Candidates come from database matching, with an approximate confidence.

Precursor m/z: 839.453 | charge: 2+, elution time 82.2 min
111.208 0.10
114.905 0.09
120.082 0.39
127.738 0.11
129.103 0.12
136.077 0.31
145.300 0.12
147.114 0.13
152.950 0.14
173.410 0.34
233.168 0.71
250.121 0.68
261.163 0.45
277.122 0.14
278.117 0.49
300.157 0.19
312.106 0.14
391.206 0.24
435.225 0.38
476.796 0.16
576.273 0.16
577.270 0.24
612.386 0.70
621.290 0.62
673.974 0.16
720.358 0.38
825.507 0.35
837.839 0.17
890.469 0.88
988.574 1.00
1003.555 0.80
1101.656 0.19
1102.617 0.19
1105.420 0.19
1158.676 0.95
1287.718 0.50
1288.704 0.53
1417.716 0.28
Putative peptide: IFEGEVLGLVGESGSGK, probability 90%
Modifications: none; Matched intensity: 38%; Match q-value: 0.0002; Measured neutral mass: 1676.891 Da
Peaks accounted for: 890.47 -> y10 | 1003.56 -> y11 | 233.17 -> a2 | 621.29 -> y7 | 261.16 -> b2 | 120.08 -> imm F | 435.23 -> y5 | 720.36 -> y8 | 1102.62 -> y12 | 576.27 -> b5 | 147.11 -> y1 | 129.10 -> y1-H2O

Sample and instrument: The enzyme used for digestion was trypsin. Spectra were recorded on Orbitrap Fusion using HCD fragmentation.